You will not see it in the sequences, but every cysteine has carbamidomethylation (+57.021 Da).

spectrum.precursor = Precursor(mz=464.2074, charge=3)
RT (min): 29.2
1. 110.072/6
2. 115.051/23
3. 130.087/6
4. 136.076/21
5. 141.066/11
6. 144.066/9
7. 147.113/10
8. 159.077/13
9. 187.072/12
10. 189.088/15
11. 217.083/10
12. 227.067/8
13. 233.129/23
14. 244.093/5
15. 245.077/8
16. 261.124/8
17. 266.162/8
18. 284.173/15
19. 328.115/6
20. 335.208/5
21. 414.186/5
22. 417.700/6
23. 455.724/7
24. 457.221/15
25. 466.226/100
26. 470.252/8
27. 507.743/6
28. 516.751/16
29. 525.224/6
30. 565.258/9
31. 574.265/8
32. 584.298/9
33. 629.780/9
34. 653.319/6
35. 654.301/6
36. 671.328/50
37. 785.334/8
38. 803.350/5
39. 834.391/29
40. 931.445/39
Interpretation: GGEDTPYSNWHK [secure, 99%]
Modified residues: none | Elemental formula: C61H83N17O21 | Calculated mass: 1389.5949 Da | Bond coverage: 10 of 11 | Observed mass: 1389.600 Da
Matched peaks: 110.072 is imm H | 115.051 is b2 | 130.087 is y1-NH3 | 136.076 is imm Y | 147.113 is y1 | 159.077 is int(GE-CO) | 187.072 is int(GE) | 189.088 is int(DT-CO) | 217.083 is int(DT) | 227.067 is int(ED-H2O) | 233.129 is int(PY-CO) | 244.093 is b3 | 245.077 is int(ED) | 261.124 is int(PY) | 266.162 is y2-H2O | 284.173 is y2 | 417.700 is y6²⁺ | 457.221 is y7-H2O²⁺ | 466.226 is y7²⁺ | 470.252 is y3 | 507.743 is y8-H2O²⁺ | 516.751 is y8²⁺ | 525.224 is int(SNWH) | 565.258 is y9-H2O²⁺ | 574.265 is y9²⁺ | 584.298 is y4 | 629.780 is y10-H2O²⁺ | 653.319 is y5-H2O | 654.301 is y5-NH3 | 671.328 is y5 | 785.334 is int(PYSNWH) | 834.391 is y6 | 931.445 is y7

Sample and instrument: The sample comes from Homo sapiens. Ion dissociation was performed by HCD.